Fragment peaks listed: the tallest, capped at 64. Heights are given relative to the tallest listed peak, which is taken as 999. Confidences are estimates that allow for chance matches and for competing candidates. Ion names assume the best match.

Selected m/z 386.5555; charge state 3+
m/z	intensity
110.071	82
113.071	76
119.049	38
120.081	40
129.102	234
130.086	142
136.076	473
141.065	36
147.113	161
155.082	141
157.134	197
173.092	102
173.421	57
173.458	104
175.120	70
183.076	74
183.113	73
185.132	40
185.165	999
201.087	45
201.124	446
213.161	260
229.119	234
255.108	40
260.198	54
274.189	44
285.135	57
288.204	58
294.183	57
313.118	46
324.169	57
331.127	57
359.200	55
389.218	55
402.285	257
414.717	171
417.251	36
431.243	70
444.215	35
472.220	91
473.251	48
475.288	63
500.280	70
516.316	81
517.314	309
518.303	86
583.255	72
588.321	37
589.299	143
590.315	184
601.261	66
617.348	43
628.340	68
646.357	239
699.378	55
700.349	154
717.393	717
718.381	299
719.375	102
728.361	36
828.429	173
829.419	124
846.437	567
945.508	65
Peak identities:
147.113,y1 +K
402.285,y3 +RV
517.314,y4 +D
646.357,y5 +E
717.393,y6 +A
359.200,y6 2+
846.437,y7 +E
945.508,y8 +V
473.251,y8 2+
213.161,b2 +VL
129.102,y1-H2O
130.086,y1-NH3
500.280,y4-NH3
628.340,y5-H2O
699.378,y6-H2O
828.429,y7-H2O
829.419,y7-NH3
414.717,y7-H2O 2+
185.165,a2
173.092,internal-EA-CO
183.076,internal-EA-H2O
201.087,internal-EA
201.124,internal-VE-CO
229.119,internal-VE
472.220,internal-AEDR
Peptide: VLVEAEDRVK
Probability: 99%
PTMs: none | Chemical formula: C50H88N14O17 | Precursor error: -0.4 ppm | Matched intensity: 62% | Backbone bonds with an ion: 7 of 9 | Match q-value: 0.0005 | Measured neutral mass: 1156.645 Da

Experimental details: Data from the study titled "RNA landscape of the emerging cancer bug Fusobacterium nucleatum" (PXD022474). This one is from Fusobacterium nucleatum subsp. nucleatum ATCC 23726. Sample details: strain: ATCC 23726. Protein digestion was performed with trypsin. Instrument used: Orbitrap Fusion. Fragmentation used: HCD.